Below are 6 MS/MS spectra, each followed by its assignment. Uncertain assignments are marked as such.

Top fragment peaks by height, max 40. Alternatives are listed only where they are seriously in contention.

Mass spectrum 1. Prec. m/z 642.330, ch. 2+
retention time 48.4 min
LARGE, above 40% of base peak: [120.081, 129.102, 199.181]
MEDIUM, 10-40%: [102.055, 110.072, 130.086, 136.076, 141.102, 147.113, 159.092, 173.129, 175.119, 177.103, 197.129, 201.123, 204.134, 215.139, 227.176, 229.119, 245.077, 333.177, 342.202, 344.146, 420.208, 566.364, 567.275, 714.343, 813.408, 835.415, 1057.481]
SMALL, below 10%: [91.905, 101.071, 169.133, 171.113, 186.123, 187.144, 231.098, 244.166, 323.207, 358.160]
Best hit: LLDEVFFSE[Carbamidomethyl]K (0.70); or something unlisted (0.30)
Peaks accounted for: 102.06 (Imm-E), 120.08 (Imm-F), 129.10 (y_1-H2O), 130.09 (y_1-NH3), 147.11 (y_1), 199.18 (a_2), 201.12 (int(LD-CO)), 227.18 (b_2), 229.12 (int(LD)), 245.08 (int(DE)), 333.18 (y_2), 342.20 (b_3), 344.15 (int(DEV)), 358.16 (int(LDE)), 420.21 (y_3), 567.28 (y_4), 714.34 (y_5), 813.41 (y_6), 1057.48 (y_8)

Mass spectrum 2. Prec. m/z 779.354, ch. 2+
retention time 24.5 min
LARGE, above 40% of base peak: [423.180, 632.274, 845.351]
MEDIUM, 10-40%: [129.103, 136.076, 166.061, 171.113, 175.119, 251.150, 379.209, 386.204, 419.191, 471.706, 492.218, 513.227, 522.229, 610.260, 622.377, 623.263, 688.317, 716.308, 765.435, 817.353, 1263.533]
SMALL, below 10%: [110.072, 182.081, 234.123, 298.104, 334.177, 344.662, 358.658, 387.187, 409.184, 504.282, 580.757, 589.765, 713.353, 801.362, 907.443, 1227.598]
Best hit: [Carbamidomethyl]-YRDSHEPTYGIY (0.70); or something unlisted (0.30)
Peaks accounted for: 110.07 (Imm-H), 136.08 (Imm-Y), 171.11 (int(GI)), 182.08 (y_1), 334.18 (y_3-H2O), 419.19 (int(PTYG)), 423.18 (b_6²⁺), 471.71 (b_7²⁺), 492.22 (b_3), 513.23 (b_8-H2O²⁺), 522.23 (b_8²⁺), 623.26 (b_10-H2O²⁺), 632.27 (b_10²⁺), 688.32 (a_5), 713.35 (y_6), 716.31 (b_5), 817.35 (a_6), 845.35 (b_6), 1263.53 (b_10)

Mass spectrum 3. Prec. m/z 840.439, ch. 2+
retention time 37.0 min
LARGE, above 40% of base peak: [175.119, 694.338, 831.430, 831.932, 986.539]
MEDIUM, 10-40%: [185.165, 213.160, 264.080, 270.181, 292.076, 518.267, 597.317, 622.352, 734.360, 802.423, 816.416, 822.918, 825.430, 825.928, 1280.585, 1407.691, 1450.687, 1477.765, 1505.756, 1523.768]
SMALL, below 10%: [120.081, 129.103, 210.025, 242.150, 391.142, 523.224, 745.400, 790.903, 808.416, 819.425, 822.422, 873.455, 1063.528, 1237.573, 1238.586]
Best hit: VIGLSSDLQQVGGASAR with a sodium ion in place of a proton (+21.982 Da); the site is not settled (0.90)
Peaks accounted for: 175.12 (y_1), 185.17 (a_2), 213.16 (b_2), 242.15 (int(LQ)), 270.18 (b_3), 518.27 (y_6), 694.34 (b_7), 734.36 (y_15²⁺), 745.40 (y_8), 790.90 (y_16²⁺), 831.43 (precursor-H2O²⁺), 831.93 (precursor-NH3²⁺), 873.46 (y_9), 986.54 (y_10), 1280.59 (y_13-NH3), 1450.69 (y_15-NH3), 1477.77 (a_16), 1505.76 (b_16)

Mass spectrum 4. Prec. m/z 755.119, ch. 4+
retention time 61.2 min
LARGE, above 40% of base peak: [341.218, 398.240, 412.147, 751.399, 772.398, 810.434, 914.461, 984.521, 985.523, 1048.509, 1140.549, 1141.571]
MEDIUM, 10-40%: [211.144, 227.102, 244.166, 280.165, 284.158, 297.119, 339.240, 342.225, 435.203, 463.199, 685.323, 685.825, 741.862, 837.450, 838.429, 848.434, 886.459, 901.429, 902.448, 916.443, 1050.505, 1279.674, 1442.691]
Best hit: EGQDVPLKPDAEYPEWLFEM[Oxidation]NLGPPK with an M+2 precursor (0.90)
Peaks accounted for: 244.17 (y_2), 297.12 (b_3-H2O), 339.24 (int(PLK)), 341.22 (y_3), 398.24 (y_4), 412.15 (b_4-H2O), 772.40 (y_7), 837.45 (y_8-CH4SO), 901.43 (y_8), 1048.51 (y_9), 1442.69 (b_13)

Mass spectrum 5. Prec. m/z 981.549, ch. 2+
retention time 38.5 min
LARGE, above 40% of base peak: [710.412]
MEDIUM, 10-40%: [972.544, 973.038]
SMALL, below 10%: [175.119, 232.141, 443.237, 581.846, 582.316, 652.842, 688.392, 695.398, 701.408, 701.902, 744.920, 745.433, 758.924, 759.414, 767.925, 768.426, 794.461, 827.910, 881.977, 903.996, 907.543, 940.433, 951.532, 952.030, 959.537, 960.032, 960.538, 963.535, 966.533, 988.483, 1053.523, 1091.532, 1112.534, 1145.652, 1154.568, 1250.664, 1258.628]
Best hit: LSLNN[Deamidated]GSITHLVIRPNGR (0.90)
Peaks accounted for: 175.12 (y_1), 232.14 (y_2), 443.24 (y_4), 581.85 (y_10²⁺), 582.32 (y_5-NH3), 695.40 (y_6-NH3), 701.41 (y_13-H2O²⁺), 701.90 (y_13-NH3²⁺), 710.41 (y_13²⁺), 758.92 (y_14-H2O²⁺), 759.41 (y_14-NH3²⁺), 767.93 (y_14²⁺), 768.43 (y_14²⁺+i), 794.46 (y_7-NH3), 907.54 (y_8-NH3), 972.54 (precursor-H2O²⁺), 973.04 (precursor-NH3²⁺), 1145.65 (y_10-NH3), 1250.66 (b_12)

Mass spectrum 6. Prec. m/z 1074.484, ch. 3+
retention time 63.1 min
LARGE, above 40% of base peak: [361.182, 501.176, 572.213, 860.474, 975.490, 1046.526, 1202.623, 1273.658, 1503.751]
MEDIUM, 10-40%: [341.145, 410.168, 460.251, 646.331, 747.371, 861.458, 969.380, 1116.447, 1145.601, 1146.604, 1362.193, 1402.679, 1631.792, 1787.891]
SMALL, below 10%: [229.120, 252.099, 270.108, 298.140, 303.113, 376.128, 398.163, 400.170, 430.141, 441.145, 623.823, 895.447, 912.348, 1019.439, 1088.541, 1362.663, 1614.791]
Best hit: [Carbamidomethyl]-DPC[Carbamidomethyl]AAPNEGFC[Carbamidomethyl]SAGVQTEAGVADLTWVGER (0.65); or D[Carbamidomethyl]PC[Carbamidomethyl]AAPNEGFC[Carbamidomethyl]SAGVQTEAGVADLTWVGER (0.05); or something unlisted (0.30)
These differ only in where the modification sits.
Peaks accounted for, taking the likeliest candidate: 229.12 (int(DL)), 252.10 (b_2-H2O), 270.11 (b_2), 303.11 (int(C[Carbamidomethyl]AA)), 341.15 (int(PNE)), 361.18 (y_3), 376.13 (int(C[Carbamidomethyl]SAG)), 430.14 (b_3), 460.25 (y_4), 501.18 (b_4), 572.21 (b_5), 646.33 (y_5), 747.37 (y_6), 860.47 (y_7), 912.35 (b_8), 969.38 (b_9), 975.49 (y_8), 1046.53 (y_9), 1116.45 (b_10), 1145.60 (y_10), 1146.60 (y_10+i), 1202.62 (y_11), 1273.66 (y_12), 1402.68 (y_13), 1503.75 (y_14), 1614.79 (y_15-NH3), 1631.79 (y_15), 1787.89 (y_17)

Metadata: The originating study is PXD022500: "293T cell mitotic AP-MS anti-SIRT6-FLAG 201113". The origin of the sample is Homo sapiens. Sample details: strain: HEK293T; material: cells; treatment: paclitaxel (mitotic arrest); time: mitosis; medium: DMEM with 10% fetal bovine serum; extract: anti-FLAG immunoprecipitation, in-gel digest. Enzymatic digestion was performed using trypsin. Spectra from Q Exactive HF, fragmentation method HCD.